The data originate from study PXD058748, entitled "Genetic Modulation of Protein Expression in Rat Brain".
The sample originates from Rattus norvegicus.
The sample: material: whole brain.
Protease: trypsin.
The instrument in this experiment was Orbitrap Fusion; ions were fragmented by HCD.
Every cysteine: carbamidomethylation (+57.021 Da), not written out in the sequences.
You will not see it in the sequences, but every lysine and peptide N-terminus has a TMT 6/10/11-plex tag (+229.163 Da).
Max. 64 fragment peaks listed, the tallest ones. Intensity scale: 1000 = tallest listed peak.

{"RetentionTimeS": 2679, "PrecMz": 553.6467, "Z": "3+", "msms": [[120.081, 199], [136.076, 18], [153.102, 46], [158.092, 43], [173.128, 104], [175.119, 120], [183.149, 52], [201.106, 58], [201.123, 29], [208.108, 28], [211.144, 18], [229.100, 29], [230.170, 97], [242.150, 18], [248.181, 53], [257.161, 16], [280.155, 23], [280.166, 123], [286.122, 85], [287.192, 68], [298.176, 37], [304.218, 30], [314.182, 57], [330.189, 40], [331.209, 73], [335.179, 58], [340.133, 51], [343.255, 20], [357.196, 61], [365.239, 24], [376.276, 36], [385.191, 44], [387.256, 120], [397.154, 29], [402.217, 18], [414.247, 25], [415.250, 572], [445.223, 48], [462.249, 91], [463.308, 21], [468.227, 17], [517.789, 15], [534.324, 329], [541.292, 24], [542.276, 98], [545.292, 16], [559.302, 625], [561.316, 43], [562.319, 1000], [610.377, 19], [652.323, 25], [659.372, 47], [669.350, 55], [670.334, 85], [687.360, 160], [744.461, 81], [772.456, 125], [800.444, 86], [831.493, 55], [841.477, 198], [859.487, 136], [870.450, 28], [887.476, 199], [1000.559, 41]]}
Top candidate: GQFPLSIQPMGVR, 99%
Modifications: only the fixed ones
Molecular formula: C72[13C]4H124N19[15N]O19S
Error: +0.4 ppm
Intensity explained: 88%
Backbone bonds with an ion: 11 of 12
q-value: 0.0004
Organism: Rattus norvegicus
Order taken from the database: G11-V12
Peak identities:
- 175.119: y1
- 331.209: y3
- 462.249: y4
- 559.302: y5
- 280.155: y5^2+
- 687.360: y6
- 800.444: y7
- 887.476: y8
- 1000.559: y9
- 287.192: b1
- 415.250: b2
- 562.319: b3
- 659.372: b4
- 772.456: b5
- 859.487: b6
- 158.092: y1-17
- 257.161: y2-17
- 314.182: y3-17
- 445.223: y4-17
- 542.276: y5-17
- 670.334: y6-17
- 870.450: y8-17
- 545.292: b3-17
- 841.477: b6-18
- 387.256: a2
- 534.324: a3
- 744.461: a5
- 831.493: a6
- 173.128: int. LS-28
- 183.149: int. PL-28
- 201.106: int. PM-28
- 201.123: int. LS
- 211.144: int. PL
- 229.100: int. PM
- 242.150: int. IQ
- 280.166: int. PLS-18
- 286.122: int. PMG
- 298.176: int. PLS
- 385.191: int. PMGV
- 120.081: immonium F
- 230.170: whole tag